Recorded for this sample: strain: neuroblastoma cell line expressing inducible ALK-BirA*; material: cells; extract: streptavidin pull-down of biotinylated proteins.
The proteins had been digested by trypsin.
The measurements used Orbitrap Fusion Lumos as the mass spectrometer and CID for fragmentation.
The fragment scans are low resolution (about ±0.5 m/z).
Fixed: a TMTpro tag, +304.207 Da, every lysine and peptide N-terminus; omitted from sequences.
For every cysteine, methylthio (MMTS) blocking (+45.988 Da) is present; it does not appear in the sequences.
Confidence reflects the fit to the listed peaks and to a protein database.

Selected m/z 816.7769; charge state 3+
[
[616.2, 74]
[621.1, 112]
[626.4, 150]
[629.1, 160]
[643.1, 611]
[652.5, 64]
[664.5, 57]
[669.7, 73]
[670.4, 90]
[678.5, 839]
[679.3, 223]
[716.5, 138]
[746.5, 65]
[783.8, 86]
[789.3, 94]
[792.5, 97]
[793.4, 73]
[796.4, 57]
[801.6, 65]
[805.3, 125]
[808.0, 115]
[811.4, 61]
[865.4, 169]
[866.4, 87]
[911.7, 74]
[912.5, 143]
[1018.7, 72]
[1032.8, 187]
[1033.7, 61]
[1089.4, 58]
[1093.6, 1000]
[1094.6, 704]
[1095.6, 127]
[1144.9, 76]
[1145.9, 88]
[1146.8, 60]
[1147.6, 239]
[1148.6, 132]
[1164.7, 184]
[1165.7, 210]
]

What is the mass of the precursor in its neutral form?
2447.309 Da [(m/z − 1.00728) × 3].

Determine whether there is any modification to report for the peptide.
No modifications to list.

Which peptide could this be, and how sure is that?
- NLALCPANHAPLQEAAVIPR - very high, 99%

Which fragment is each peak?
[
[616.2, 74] [n/a]
[621.1, 112] [n/a]
[626.4, 150] [y6]
[629.1, 160] [n/a]
[643.1, 611] [b9 2+]
[652.5, 64] [n/a]
[664.5, 57] [n/a]
[669.7, 73] [n/a]
[670.4, 90] [n/a]
[678.5, 839] [b10 2+]
[679.3, 223] [n/a]
[716.5, 138] [b4]
[746.5, 65] [n/a]
[783.8, 86] [n/a]
[789.3, 94] [n/a]
[792.5, 97] [y15 2+]
[793.4, 73] [n/a]
[796.4, 57] [n/a]
[801.6, 65] [n/a]
[805.3, 125] [n/a]
[808.0, 115] [n/a]
[811.4, 61] [n/a]
[865.4, 169] [b5]
[866.4, 87] [n/a]
[911.7, 74] [n/a]
[912.5, 143] [n/a]
[1018.7, 72] [n/a]
[1032.8, 187] [b17 2+]
[1033.7, 61] [n/a]
[1089.4, 58] [b18 2+]
[1093.6, 1000] [y10]
[1094.6, 704] [y10 13C]
[1095.6, 127] [n/a]
[1144.9, 76] [n/a]
[1145.9, 88] [n/a]
[1146.8, 60] [n/a]
[1147.6, 239] [b8]
[1148.6, 132] [b8 13C]
[1164.7, 184] [y11]
[1165.7, 210] [n/a]
]

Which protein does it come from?
Junction plakoglobin (JUP, P14923), residues 507 to 526.